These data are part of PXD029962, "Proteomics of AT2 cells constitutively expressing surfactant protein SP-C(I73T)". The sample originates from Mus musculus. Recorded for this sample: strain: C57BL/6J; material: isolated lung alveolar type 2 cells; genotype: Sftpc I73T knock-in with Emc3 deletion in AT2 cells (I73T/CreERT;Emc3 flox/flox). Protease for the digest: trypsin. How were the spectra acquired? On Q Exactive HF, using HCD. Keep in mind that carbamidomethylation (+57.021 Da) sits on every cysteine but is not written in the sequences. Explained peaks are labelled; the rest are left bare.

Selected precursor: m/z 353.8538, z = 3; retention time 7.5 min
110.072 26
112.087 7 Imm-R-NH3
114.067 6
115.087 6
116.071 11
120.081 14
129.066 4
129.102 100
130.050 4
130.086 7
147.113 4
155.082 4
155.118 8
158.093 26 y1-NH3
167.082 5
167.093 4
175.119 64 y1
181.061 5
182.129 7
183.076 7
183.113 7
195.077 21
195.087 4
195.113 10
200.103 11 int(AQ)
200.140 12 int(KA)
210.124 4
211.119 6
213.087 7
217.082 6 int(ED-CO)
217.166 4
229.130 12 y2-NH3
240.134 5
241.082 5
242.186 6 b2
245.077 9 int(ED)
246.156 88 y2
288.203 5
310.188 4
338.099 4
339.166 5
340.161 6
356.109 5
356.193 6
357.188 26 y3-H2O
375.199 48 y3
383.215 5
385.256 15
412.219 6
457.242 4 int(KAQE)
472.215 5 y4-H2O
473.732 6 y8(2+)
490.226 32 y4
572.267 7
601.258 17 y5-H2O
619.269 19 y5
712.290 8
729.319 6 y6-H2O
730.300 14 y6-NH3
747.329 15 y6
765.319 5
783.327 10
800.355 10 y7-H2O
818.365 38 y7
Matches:
1. IKAQEDEAR 99%
Mods: none
Formula: C43H74N14O17
Error: +3.7 ppm
Intensity explained: 56%
Cleavages seen: 8 of 8
Protein match: Na(+)/H(+) exchange regulatory cofactor NHE-RF2 (Nherf2, Q9JHL1)
Protein positions: 216-224
Stretches of unproven order: none